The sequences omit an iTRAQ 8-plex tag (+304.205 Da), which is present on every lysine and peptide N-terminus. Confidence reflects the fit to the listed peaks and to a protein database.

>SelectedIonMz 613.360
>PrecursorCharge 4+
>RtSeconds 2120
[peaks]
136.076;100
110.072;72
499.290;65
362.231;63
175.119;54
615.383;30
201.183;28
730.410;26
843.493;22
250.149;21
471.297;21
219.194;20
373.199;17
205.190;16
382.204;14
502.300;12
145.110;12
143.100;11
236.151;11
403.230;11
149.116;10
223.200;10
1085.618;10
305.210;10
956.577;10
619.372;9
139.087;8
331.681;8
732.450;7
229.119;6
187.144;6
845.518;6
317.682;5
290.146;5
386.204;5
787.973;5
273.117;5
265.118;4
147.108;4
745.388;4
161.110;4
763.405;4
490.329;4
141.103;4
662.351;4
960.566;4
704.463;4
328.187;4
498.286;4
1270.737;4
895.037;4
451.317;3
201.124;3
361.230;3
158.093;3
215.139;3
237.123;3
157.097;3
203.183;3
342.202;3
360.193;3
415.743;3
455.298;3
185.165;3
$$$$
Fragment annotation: 136.08 [imm(Y)], 110.07 [imm(H)], 499.29 [b2], 362.23 [b1], 175.12 [y1], 615.38 [y5], 730.41 [y6], 843.49 [y7], 250.15 [b2++], 471.30 [a2], 373.20 [b4-H2O++], 382.20 [b4++], 502.30 [y4], 403.23 [y3], 1085.62 [y9], 305.21 [intact tag], 956.58 [y8], 619.37 [int. GKE], 331.68 [b3++], 732.45 [int. IGKE], 229.12 [int. ID], 187.14 [int. TI-CO], 290.15 [y2], 386.20 [y3-NH3], 787.97 [y11++], 273.12 [y2-NH3], 265.12 [int. YT], 745.39 [b4-H2O], 763.41 [b4], 490.33 [int. GK], 662.35 [b3], 704.46 [int. TIGK], 328.19 [int. DLV], 895.04 [y13++], 201.12 [int. ID-CO], 158.09 [y1-NH3], 215.14 [int. TI], 237.12 [int. YT-CO], 342.20 [int. IID]
Best hit: GHYTIGKEIIDLVLDR (confidence 99%)
Modified residues: only the fixed ones
Elemental formula: C97[13C]14H184N28[15N]2O31
Intensity explained: 78%
Bond coverage: 14 of 15
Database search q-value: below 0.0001
Neutral mass: 2449.411 Da
Residues whose order the peaks leave open: G6-K7

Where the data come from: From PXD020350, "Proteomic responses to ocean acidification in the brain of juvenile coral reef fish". The sample was obtained from Acanthochromis polyacanthus. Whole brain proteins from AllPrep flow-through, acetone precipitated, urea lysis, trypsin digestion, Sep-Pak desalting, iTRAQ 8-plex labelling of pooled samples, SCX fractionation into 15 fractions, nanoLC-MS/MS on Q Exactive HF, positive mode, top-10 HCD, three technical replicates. The digestion used trypsin. The data come from Q Exactive HF.